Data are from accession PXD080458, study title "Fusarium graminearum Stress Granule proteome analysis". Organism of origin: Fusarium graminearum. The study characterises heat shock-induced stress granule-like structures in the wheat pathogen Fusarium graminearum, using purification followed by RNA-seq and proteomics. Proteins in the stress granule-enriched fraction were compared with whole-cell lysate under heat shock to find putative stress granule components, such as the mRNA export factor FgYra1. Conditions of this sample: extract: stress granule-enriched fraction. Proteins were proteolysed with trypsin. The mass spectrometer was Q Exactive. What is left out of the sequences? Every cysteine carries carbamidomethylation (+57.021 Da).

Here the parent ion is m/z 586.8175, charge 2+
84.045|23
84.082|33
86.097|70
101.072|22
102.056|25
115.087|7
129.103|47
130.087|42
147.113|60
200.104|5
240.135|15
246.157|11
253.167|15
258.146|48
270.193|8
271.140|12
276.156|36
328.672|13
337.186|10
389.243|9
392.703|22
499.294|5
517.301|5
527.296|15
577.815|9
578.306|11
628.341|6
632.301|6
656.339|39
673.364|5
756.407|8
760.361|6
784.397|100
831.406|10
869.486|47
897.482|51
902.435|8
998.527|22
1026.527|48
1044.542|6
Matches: {"LRQEEQIEK": 0.99}
Modifications: none
Elemental formula: C49H85N15O18
Error: +0.6 ppm
Backbone bonds with an ion: 6 of 8
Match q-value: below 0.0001
Taxon: Gibberella zeae
Precursor neutral mass: 1171.620 Da
Labelled peaks:
147.113	y1
276.156	y2
389.243	y3
517.301	y4
270.193	b2
527.296	b4
656.339	b5
328.672	b5(2+)
784.397	b6
392.703	b6(2+)
897.482	b7
1026.527	b8
129.103	y1-H2O
130.087	y1-NH3
258.146	y2-H2O
499.294	y4-H2O
253.167	b2-NH3
628.341	a5
756.407	a6
869.486	a7
998.527	a8
577.815	parent-H2O(2+)
578.306	parent-NH3(2+)
84.045	imm. E-H2O
84.082	imm. K-NH3
86.097	imm. L/I
101.072	imm. Q
102.056	imm. E